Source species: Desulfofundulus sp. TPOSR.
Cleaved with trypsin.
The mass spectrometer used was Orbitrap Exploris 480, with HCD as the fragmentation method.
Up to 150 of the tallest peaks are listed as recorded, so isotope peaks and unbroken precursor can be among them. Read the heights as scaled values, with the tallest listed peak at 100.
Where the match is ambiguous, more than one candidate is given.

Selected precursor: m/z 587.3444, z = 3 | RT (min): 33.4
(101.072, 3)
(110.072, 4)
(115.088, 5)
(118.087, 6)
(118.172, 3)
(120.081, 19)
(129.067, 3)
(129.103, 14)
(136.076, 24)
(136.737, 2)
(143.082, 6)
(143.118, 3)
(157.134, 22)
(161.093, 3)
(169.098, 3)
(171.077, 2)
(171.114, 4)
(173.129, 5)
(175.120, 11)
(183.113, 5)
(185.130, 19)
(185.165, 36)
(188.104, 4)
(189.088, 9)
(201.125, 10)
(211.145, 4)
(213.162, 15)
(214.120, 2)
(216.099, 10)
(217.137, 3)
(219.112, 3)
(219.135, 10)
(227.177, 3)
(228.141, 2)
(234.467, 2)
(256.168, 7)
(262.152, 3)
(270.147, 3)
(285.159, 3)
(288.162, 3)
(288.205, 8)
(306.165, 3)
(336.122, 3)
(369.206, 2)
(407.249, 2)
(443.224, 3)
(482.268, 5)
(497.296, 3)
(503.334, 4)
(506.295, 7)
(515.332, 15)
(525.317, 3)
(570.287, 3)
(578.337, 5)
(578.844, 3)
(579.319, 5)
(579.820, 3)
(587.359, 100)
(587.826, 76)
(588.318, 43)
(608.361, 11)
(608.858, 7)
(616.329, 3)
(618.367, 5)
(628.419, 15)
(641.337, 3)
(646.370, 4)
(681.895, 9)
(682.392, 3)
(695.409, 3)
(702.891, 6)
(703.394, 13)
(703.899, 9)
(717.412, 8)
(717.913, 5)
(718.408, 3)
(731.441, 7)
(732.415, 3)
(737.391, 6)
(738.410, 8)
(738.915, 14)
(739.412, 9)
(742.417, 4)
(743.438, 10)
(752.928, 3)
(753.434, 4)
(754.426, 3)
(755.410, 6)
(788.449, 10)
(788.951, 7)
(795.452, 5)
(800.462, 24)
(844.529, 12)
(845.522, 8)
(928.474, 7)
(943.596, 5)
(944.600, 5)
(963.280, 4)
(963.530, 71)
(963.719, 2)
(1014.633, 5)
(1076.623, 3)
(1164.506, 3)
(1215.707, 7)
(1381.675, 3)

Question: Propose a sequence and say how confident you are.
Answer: ALAAAFSNAVLIDKISR
Assignment confidence: firm

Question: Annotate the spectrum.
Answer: y1 = 175.120, y2 = 262.152, y4 = 503.334, y5 = 618.367, y6 = 731.441, y7 = 844.529, y8 = 943.596, y9 = 1014.633, y11 = 1215.707, y11++ = 608.361, y12++ = 681.895, y13++ = 717.412, y14++ = 752.928, y15++ = 788.449, b2 = 185.130, b3 = 256.168, a2 = 157.134, internal-AAA = 214.120, internal-NAV = 285.159, Imm-F = 120.081, y11++ M+1 = 608.858, y12++ M+1 = 682.392, y13++ M+1 = 717.913, y14++ M+1 = 753.434, y15++ M+1 = 788.951, y8 M+1 = 944.600

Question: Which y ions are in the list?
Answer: y1, y2, y4, y5, y6, y7, y8, y9, y11, y12, y13, y14 and y15.

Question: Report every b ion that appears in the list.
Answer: b2 and b3.

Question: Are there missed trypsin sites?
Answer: 1 missed, following K14.